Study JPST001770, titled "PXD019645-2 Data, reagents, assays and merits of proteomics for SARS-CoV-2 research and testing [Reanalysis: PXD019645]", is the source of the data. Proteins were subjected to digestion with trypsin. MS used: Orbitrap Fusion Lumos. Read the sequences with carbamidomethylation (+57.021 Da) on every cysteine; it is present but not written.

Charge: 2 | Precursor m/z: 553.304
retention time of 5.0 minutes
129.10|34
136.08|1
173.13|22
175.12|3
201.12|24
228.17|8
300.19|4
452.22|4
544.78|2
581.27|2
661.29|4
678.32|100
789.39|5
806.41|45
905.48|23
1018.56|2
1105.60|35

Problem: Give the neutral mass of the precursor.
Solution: From (m/z − 1.00728) × 2 we get 1104.593 Da.

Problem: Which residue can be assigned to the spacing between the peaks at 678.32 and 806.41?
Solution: Taking the difference yields 128.09, in agreement with lysine (K), residue mass 128.09.

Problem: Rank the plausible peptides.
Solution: SLVKPENYR (0.99)

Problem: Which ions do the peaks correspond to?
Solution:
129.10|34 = ?
136.08|1 = imm(Y)
173.13|22 = a2
175.12|3 = y1
201.12|24 = b2
228.17|8 = int. VK
300.19|4 = b3
452.22|4 = y3
544.78|2 = ?
581.27|2 = y4
661.29|4 = y5-NH3
678.32|100 = y5
789.39|5 = y6-NH3
806.41|45 = y6
905.48|23 = y7
1018.56|2 = y8
1105.60|35 = parent